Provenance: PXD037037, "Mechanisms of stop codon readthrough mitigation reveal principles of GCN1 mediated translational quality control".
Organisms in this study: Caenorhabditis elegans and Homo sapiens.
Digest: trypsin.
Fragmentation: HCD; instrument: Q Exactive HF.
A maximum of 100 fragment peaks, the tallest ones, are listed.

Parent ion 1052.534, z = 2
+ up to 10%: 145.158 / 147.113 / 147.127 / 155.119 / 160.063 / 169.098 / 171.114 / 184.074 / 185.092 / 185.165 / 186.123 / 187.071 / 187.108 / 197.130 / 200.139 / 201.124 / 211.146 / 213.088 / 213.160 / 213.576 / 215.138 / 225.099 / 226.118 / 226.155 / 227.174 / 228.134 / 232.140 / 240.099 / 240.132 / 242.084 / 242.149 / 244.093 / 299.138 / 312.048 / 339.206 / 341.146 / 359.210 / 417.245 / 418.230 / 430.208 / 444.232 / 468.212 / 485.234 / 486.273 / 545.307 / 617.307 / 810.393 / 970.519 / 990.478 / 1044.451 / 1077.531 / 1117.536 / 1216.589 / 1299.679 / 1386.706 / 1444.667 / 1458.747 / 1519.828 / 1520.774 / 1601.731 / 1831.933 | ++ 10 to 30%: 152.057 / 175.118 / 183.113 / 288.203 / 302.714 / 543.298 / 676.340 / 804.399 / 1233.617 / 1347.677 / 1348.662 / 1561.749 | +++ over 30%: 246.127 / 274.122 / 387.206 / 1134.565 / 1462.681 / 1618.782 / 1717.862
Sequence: C[Carbamidomethyl]LLVGVDNVGSK[Carboxymethyl]QMQEIR - 0.75
Peaks accounted for:
m/z 175.12: y1
m/z 185.17: LV-CO internal
m/z 213.16: LV internal
m/z 227.17: LL internal
m/z 246.13: a2
m/z 274.12: b2
m/z 288.20: y2
m/z 359.21: a3
m/z 387.21: b3
m/z 417.25: y3
m/z 486.27: b4
m/z 543.30: b5
m/z 545.31: y4
m/z 617.31: y10²⁺
m/z 676.34: y5
m/z 804.40: y6
m/z 970.52: b9
m/z 1077.53: y8
m/z 1117.54: y9-NH3
m/z 1134.57: y9
m/z 1216.59: y10-NH3
m/z 1233.62: y10
m/z 1347.68: y11
m/z 1444.67: y12-H2O
m/z 1462.68: y12
m/z 1561.75: y13
m/z 1601.73: y14-NH3
m/z 1618.78: y14
m/z 1717.86: y15